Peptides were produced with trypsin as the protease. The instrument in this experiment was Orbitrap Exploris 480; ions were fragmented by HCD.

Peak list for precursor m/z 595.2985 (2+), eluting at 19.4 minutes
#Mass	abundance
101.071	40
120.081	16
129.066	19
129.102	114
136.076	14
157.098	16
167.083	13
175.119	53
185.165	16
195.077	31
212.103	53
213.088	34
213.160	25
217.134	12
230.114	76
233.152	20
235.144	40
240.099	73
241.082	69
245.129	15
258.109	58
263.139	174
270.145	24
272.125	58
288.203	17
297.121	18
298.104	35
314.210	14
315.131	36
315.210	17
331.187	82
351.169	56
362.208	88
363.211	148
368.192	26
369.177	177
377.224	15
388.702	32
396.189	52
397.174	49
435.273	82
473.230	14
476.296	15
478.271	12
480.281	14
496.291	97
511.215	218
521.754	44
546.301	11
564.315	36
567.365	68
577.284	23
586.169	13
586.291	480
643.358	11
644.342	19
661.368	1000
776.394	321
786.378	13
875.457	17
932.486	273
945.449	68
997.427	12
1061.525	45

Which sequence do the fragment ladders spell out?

The neutral mass calculated from the precursor m/z 595.2985 and charge 2+ is 1188.582 Da.

We read the y series from the C-terminus, starting from water plus a proton (19.018):
y1 175.119: +156.101 = R
y2 288.203: +113.084 = L/I
y3 435.273: +147.070 = F
y4 564.315: +129.042 = E
y5 661.368: +97.053 = P
y6 776.394: +115.026 = D
y7 875.457: +99.063 = V
y8 932.486: +57.029 = G
y9 1061.525: +129.039 = E
Beyond the last y ion, up to the whole peptide (MH+): 128.06 = Q

b series (read from the N-terminus; start 1.007, a proton):
b2 258.109: +257.102 = tentatively A + W, or E + Q, order unknown
b3 315.131: +57.022 = G

For the matched peptide, QEGVDPEFIR, the calculated mass is 1188.578 Da. The steps do not tell L from I, so the letters chosen there are not shown by the ladders.

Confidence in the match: 99%
Labelled peaks: 661.37 [y5]; 586.29 [p-H2O²⁺]; 776.39 [y6]; 932.49 [y8]; 511.22 [b5-H2O]; 369.18 [internal-GVDP]; 129.10 [internal-GV-CO]; 331.19 [y5²⁺]; 435.27 [y3]; 230.11 [a2]; 240.10 [b2-H2O]; 241.08 [b2-NH3]; 272.13 [internal-GVD]; 258.11 [b2]; 175.12 [y1]; 396.19 [b4-H2O]; 397.17 [b4-NH3]; 1061.53 [y9]; 101.07 [a1]; 315.13 [b3]; 564.32 [y4]; 298.10 [b3-NH3]; 213.09 [internal-DP]; 388.70 [y6²⁺]; 644.34 [y5-NH3]; 297.12 [b3-H2O]; 875.46 [y7]; 288.20 [y2]; 157.10 [internal-GV]; 120.08 [Imm-F]; 546.30 [y4-H2O]; 643.36 [y5-H2O]